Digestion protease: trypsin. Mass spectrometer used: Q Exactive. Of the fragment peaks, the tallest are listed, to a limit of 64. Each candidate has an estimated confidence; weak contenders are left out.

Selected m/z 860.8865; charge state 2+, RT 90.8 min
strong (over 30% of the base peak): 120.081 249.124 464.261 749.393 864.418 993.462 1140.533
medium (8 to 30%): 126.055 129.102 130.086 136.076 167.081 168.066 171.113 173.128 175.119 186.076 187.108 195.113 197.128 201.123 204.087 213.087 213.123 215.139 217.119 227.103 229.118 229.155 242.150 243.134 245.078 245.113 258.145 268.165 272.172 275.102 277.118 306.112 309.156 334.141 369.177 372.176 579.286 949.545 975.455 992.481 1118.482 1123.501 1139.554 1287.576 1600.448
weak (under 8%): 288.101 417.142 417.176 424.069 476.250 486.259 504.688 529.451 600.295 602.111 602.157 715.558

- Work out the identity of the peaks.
  175.119 (y1 +R), 464.261 (y4 +AAF), 579.286 (y5 +D), 749.393 (y7 +GI), 992.481 (y9 +EN), 1139.554 (y10 +F), 277.118 (b2 +FE), 334.141 (b3 +G), 975.455 (y9-NH3), 417.176 (b4-H2O), 249.124 (a2), 288.101 (int(GTM(+15.99)-H2O)), 306.112 (int(GTM(+15.99))), 120.081 (Imm-F)

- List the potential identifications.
  1) FEGTM(+15.99)FENGIDAAFR [very strong, 99%]

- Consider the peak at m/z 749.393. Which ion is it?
  The peak at m/z 749.393 is the ion y7, which here means the last 7 residues (GIDAAFR), charge 1+.